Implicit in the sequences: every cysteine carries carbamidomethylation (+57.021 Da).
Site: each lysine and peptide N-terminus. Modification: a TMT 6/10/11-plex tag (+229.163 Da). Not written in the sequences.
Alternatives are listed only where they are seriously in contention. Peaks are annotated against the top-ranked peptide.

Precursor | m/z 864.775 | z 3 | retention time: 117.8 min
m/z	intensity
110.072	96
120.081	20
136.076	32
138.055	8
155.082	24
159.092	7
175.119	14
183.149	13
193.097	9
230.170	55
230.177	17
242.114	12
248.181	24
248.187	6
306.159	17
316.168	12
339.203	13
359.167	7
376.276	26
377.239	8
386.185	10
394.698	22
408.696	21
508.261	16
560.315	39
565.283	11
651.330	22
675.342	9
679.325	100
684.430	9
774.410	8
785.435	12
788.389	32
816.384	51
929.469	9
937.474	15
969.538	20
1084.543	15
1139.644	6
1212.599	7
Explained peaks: 175.119 y1 | 560.315 y5 | 675.342 y6 | 774.410 y7 | 937.474 y8 | 1084.543 y9 | 1212.599 y10 | 508.261 b2 | 565.283 b3 | 679.325 b4 | 816.384 b5 | 408.696 b5²⁺ | 929.469 b6 | 359.167 y3-NH3 | 651.330 a4 | 788.389 a5 | 155.082 int. PG | 242.114 int. PGS | 339.203 int. PLQ | 110.072 imm. H | 120.081 imm. F | 136.076 imm. Y | 230.170 whole tag
Assignment: YDGNHIPGSPLQFYVDAINSR (99%)
Calculated monoisotopic mass: 2591.2971 Da
Explained intensity: 74%
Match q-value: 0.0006
Measured neutral mass: 2591.303 Da
Residues the ladder does not order: Y1-D2, P7-L11, A17-S20

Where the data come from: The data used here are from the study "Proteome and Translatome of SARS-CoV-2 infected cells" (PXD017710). Biological source: Homo sapiens. Proteins were cut into peptides with trypsin. Instrument used: Q Exactive HF. Fragmentation used: HCD.